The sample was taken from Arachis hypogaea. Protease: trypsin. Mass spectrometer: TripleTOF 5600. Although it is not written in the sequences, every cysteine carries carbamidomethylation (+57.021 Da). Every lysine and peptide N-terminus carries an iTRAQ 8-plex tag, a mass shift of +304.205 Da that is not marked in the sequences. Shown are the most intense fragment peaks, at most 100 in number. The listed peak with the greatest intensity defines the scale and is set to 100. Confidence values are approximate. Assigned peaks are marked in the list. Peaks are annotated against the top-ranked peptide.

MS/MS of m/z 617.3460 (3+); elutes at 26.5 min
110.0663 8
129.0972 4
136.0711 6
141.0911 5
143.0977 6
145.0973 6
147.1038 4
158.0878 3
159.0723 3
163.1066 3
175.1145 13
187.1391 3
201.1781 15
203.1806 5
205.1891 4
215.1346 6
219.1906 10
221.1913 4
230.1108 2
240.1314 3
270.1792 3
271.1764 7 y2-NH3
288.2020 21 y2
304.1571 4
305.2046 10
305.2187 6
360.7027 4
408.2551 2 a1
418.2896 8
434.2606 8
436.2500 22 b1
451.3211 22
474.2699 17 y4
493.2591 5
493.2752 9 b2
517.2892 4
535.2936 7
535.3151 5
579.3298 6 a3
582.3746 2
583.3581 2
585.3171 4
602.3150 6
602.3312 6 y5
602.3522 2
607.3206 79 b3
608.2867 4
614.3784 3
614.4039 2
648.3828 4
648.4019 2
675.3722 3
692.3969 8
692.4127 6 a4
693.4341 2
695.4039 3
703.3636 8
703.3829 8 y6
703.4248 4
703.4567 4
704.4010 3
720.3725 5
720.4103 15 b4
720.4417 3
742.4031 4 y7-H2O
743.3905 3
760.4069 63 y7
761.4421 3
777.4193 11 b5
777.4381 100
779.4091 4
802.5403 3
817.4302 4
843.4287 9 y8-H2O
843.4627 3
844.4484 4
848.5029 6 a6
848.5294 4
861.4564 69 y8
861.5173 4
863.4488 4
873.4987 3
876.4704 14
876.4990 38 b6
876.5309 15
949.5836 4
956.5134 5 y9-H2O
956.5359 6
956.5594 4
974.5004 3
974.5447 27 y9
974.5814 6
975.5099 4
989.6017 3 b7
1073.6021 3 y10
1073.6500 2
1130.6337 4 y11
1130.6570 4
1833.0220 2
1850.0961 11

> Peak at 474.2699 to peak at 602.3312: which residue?
Difference 128.0613, in line with glutamine (Q) (residue mass 128.0586).

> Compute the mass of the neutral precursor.
M = (m/z − 1.00728) × 3 = 1849.016 Da.

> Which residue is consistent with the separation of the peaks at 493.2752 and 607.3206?
The spacing of 114.0454 matches asparagine (N), whose residue mass is 114.0429.

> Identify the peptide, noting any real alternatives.
MGNIGVLTGTQGEIR - 0.99

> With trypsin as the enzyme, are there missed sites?
Zero.

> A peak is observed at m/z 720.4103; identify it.
The peak at m/z 720.4103 is b4: the first 4 residues (MGNI), charge 1+.

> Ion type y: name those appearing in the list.
y2, y4, y5, y6, y7, y8, y9, y10 and y11.

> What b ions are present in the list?
b1, b2, b3, b4, b5, b6 and b7.